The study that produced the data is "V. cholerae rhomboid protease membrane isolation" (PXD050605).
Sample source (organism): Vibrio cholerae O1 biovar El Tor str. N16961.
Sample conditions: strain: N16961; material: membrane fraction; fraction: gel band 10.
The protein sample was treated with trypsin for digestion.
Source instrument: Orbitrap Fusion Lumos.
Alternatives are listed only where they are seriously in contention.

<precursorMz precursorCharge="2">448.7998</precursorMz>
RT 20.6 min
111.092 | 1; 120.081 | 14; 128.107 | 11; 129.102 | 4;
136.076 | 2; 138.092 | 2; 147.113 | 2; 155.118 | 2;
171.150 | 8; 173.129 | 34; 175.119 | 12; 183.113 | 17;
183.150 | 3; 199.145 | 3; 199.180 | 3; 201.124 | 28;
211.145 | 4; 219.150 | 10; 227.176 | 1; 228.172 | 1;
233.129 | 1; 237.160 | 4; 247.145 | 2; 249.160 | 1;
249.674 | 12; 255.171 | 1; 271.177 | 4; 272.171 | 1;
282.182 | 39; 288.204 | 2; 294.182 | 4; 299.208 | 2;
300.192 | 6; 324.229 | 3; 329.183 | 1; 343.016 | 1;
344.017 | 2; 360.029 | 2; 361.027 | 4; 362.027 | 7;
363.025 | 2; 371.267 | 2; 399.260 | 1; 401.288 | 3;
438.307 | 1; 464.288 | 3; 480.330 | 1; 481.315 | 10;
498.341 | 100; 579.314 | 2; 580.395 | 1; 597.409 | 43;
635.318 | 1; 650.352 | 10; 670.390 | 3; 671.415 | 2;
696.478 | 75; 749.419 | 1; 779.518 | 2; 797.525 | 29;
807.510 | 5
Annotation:
| m/z | ion |
|---|---|
| 175.119 | y1 |
| 288.204 | y2 |
| 401.288 | y3 |
| 498.341 | y4 |
| 249.674 | y4²⁺ |
| 597.409 | y5 |
| 299.208 | y5²⁺ |
| 696.478 | y6 |
| 797.525 | y7 |
| 201.124 | b2 |
| 300.192 | b3 |
| 399.260 | b4 |
| 271.177 | y2-NH3 |
| 480.330 | y4-H2O |
| 481.315 | y4-NH3 |
| 779.518 | y7-H2O |
| 183.113 | b2-H2O |
| 282.182 | b3-H2O |
| 173.129 | a2 |
| 371.267 | a4 |
| 171.150 | internal VV-CO |
| 183.150 | internal PI-CO |
| 199.145 | internal VV |
| 199.180 | internal IL-CO |
| 211.145 | internal PI |
| 227.176 | internal IL |
| 324.229 | internal PIL |
Hits:
  VTVVPILR | 0.99
Modifications: none; Formula: C42H77N11O10; Calculated mass: 895.5855 Da; Intensity explained: 80%; Backbone bonds with an ion: 7 of 7; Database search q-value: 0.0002; Protein match: Uracil phosphoribosyltransferase (upp, Q9KPY7); Location: 71-78; Order taken from the database: none